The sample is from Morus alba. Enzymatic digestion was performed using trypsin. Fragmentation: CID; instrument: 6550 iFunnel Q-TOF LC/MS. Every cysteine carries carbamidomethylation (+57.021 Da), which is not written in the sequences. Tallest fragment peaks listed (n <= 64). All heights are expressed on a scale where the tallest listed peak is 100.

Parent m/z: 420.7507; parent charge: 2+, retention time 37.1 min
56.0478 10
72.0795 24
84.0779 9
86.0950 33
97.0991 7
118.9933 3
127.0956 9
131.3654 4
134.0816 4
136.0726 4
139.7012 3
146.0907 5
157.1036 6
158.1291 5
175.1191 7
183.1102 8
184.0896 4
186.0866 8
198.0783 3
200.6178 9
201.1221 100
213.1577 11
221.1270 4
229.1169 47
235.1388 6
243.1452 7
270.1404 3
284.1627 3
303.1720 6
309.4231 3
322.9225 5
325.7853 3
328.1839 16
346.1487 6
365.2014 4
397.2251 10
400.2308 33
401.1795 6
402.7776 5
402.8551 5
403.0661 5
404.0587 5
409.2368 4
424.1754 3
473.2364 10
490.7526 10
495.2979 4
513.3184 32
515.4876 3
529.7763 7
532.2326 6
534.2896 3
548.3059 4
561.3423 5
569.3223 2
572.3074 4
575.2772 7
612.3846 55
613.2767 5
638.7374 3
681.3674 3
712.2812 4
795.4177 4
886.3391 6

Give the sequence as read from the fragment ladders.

A precursor at m/z 420.7507 with charge 2+ means a neutral mass of 839.487 Da.

y ions, from the C-terminus, starting at water plus a proton (19.018):
y1 175.1191: +156.1013 = R
y2 303.1720: +128.0529 = Q
y3 400.2308: +97.0588 = P
y4 513.3184: +113.0876 = L/I
y5 612.3846: +99.0662 = V
How far from the last y ion to MH+? 228.11 = a gap consistent with D + L/I, or E + V, or M + P

b series (read from the N-terminus; start 1.007, a proton):
b2 229.1169: +228.1096 = a gap consistent with D + L/I, or E + V, or M + P
b3 328.1839: +99.0670 = V

These singly charged ions give only part of the sequence: [228.1096 Da]VLPQR. L stands for leucine or isoleucine, which have the same mass.

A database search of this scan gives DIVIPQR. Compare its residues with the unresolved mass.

228.1096: DI, 228.111 by calculation
Total: 839.487 Da calculated, 839.487 Da from the precursor.

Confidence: near certain
Fragment matches: 201.1221 [a2], 612.3846 [y5], 229.1169 [b2], 86.0950 [L/I immonium], 400.2308 [y3], 513.3184 [y4], 72.0795 [V immonium], 328.1839 [b3], 213.1577 [int(IV)], 175.1191 [y1], 303.1720 [y2]